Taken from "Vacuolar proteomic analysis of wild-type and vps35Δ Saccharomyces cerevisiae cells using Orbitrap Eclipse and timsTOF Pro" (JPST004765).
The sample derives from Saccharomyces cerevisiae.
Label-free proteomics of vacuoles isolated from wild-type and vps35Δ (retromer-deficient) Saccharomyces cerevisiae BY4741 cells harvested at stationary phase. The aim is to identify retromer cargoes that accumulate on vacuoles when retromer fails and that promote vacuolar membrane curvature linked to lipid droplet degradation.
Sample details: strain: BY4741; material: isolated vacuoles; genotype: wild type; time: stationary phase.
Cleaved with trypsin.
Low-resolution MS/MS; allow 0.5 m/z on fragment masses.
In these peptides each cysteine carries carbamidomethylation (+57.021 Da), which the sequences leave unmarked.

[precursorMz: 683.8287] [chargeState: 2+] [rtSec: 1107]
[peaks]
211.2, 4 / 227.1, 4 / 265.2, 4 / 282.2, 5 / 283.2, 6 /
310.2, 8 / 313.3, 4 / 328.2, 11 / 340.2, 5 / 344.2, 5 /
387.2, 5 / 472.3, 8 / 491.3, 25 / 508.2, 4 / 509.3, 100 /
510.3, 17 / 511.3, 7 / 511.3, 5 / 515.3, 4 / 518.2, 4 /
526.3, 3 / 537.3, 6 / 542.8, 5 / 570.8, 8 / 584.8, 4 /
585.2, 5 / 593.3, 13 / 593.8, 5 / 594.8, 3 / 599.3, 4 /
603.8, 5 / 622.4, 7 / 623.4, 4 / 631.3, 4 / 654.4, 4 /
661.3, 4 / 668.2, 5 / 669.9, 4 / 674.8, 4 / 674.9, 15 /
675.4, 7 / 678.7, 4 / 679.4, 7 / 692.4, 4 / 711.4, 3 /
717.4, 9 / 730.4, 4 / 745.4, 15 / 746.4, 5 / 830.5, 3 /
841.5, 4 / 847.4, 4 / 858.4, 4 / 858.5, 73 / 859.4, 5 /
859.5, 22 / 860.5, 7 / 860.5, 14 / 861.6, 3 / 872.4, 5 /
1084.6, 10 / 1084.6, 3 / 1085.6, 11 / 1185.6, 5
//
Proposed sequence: KVDESWLPETY 0.99
Modifications: none | Calculated mass: 1365.6452 Da | Intensity explained: 57% | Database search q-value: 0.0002 | Source protein: Increased recombination centers protein 22 (IRC22, P40006) | Taxon: Saccharomyces cerevisiae | Neutral mass: 1365.643 Da | Cleavage: one end was not made by the enzyme
Peak identities: y4 at 509.3; b7 at 858.5; y4-H2O at 491.3; y4 13C at 510.3; b6 at 745.4; precursor-H2O 2+ at 674.9; b10 2+ at 593.3; b9 at 1084.6; a6 at 717.4; b4 at 472.3; y5 at 622.4; y2 at 283.2; b6 13C at 746.4; b10 at 1185.6; b7 13C at 859.4; b7-NH3 at 841.5; b2-NH3 at 211.2; y5 13C at 623.4; y2-H2O at 265.2; a7 at 830.5